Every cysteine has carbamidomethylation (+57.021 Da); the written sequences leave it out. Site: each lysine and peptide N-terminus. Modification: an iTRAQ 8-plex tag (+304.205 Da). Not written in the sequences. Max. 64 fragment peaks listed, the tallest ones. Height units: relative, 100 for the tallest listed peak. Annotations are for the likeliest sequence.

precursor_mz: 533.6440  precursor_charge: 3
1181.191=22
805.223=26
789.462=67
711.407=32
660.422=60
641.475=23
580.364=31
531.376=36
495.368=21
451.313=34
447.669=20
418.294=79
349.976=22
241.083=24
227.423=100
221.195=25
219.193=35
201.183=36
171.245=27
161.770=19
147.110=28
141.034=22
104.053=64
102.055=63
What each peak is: imm. E at 102.055 | imm. M at 104.053 | b1 at 418.294 | y1 at 451.313 | b2 at 531.376 | y2 at 580.364 | b3 at 660.422 | y3 at 711.407 | b4 at 789.462
Call: ILEEVMEK
Reliability: 99%
Modifications: only the fixed ones; Monoisotopic mass: 1597.9211 Da; Precursor error: -6.8 ppm; Explained intensity: 51%; Backbone bonds with an ion: 7 of 7; Order taken from the database: none

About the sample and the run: This sample is of Capra hircus origin. Sample details: strain: Anhui white goat; material: ovary; itraq mix: prepubertal and pubertal ovaries. Protein cleavage by trypsin. Recorded on Q Exactive HF.